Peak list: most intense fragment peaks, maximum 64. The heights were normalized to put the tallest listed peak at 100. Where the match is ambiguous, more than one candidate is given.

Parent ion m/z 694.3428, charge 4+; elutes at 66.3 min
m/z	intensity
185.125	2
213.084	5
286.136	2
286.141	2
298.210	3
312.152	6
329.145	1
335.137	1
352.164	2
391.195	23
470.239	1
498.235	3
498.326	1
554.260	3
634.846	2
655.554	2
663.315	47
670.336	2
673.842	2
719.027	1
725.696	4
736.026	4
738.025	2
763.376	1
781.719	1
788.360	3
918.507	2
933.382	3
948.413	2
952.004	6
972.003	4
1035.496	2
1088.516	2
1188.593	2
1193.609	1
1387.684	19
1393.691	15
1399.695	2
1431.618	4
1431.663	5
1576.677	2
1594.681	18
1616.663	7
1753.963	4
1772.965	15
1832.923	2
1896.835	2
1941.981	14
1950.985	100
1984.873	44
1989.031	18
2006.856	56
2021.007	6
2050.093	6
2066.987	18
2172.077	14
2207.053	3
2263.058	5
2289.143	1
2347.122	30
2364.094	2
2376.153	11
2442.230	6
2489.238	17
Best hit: DGIILSNAGHFNNEIDLDKLETMSK
How sure: low, 60%
Could also be: another sequence or form - low, 40%
Neutral mass: 2773.342 Da
Identified fragments:
185.125	2	unknown
213.084	5	unknown
286.136	2	unknown
286.141	2	b3+
298.210	3	unknown
312.152	6	unknown
329.145	1	unknown
335.137	1	unknown
352.164	2	unknown
391.195	23	unknown
470.239	1	unknown
498.235	3	unknown
498.326	1	unknown
554.260	3	unknown
634.846	2	unknown
655.554	2	unknown
663.315	47	unknown
670.336	2	unknown
673.842	2	unknown
719.027	1	unknown
725.696	4	unknown
736.026	4	unknown
738.025	2	unknown
763.376	1	unknown
781.719	1	unknown
788.360	3	unknown
918.507	2	unknown
933.382	3	unknown
948.413	2	unknown
952.004	6	unknown
972.003	4	unknown
1035.496	2	unknown
1088.516	2	y19++
1188.593	2	y21++
1193.609	1	unknown
1387.684	19	parent++
1393.691	15	unknown
1399.695	2	unknown
1431.618	4	unknown
1431.663	5	unknown
1576.677	2	unknown
1594.681	18	unknown
1616.663	7	unknown
1753.963	4	unknown
1772.965	15	unknown
1832.923	2	unknown
1896.835	2	unknown
1941.981	14	unknown
1950.985	100	unknown
1984.873	44	unknown
1989.031	18	unknown
2006.856	56	unknown
2021.007	6	unknown
2050.093	6	unknown
2066.987	18	b19+
2172.077	14	unknown
2207.053	3	unknown
2263.058	5	y20+
2289.143	1	unknown
2347.122	30	unknown
2364.094	2	unknown
2376.153	11	y21+
2442.230	6	unknown
2489.238	17	y22+

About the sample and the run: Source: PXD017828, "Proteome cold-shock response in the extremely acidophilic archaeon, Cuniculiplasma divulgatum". The sample comes from Cuniculiplasma divulgatum. Recorded for this sample: strain: S5 (JCM 30642T); material: cells; medium: modified DSMZ medium 88. Proteins were cut into peptides with trypsin.